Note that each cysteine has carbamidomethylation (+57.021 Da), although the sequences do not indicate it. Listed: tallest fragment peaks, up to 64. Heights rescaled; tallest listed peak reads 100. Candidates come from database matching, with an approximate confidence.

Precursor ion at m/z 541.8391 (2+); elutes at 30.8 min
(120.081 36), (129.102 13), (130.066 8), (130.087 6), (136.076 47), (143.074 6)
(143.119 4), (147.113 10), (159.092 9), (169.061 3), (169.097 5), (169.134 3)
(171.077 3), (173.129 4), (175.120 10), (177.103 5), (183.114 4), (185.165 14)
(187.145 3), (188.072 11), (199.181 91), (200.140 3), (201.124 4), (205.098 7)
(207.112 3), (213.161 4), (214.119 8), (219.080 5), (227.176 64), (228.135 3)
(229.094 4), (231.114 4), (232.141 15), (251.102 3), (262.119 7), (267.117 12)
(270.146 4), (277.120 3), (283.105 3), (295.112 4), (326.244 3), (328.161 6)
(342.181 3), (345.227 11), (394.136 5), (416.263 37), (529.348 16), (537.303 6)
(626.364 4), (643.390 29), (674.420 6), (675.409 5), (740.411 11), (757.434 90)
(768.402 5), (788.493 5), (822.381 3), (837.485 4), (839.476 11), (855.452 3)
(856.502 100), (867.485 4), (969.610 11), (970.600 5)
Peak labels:
m/z 175.120: y1
m/z 232.141: y2
m/z 345.227: y3
m/z 416.263: y4
m/z 529.348: y5
m/z 643.390: y6
m/z 757.434: y7
m/z 856.502: y8
m/z 227.176: b2
m/z 326.244: b3
m/z 626.364: y6-NH3
m/z 740.411: y7-NH3
m/z 839.476: y8-NH3
m/z 537.303: b5-NH3
m/z 199.181: a2
m/z 185.165: int LV-CO
m/z 200.140: int NL-CO
m/z 213.161: int LV
m/z 214.119: int VN
m/z 228.135: int NL
m/z 229.094: int NN
m/z 328.161: int VNN
m/z 342.181: int NNL
Peptide: LLVNNLAIGR
P(correct): 99%
Alternative assignments: none close
Precursor mass error: +2.6 ppm
Bond coverage: 8 of 9
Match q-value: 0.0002
Observed mass: 1081.664 Da
Peptide ends: one end was not made by the enzyme

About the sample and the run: Experimental condition: organism: Plasmodium falciparum; strain: NF54; extract: streptavidin pull-down of biotinylated proteins; method: nanoLC-MS/MS Orbitrap Exploris 480 DDA positive mode. Digestion protease: trypsin. The peptide ions were fragmented by HCD.